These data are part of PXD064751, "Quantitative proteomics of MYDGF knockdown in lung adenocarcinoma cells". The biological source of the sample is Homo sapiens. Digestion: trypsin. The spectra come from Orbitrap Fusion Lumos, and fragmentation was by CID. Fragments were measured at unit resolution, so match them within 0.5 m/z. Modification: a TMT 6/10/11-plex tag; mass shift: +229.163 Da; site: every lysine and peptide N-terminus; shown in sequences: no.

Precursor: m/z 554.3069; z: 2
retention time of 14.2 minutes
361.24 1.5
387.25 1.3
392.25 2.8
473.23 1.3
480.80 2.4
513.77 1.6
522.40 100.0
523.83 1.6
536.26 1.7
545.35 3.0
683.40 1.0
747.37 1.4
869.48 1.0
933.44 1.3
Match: LM(+15.99)QESVR
Certainty: high, 90%
Mods: oxidation on M2
Calculated mass: 1106.5957 Da
Error: +3.2 ppm
Explained intensity: 5%
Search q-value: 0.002
Source protein: DnaJ homolog subfamily C member 11 (DNAJC11, Q9NVH1)
Position in protein: 444-450
Species: Homo sapiens
Neutral mass: 1106.599 Da
Assigned peaks:
m/z 545.35: p-H2O++
m/z 361.24: y(3)
m/z 933.44: b(6)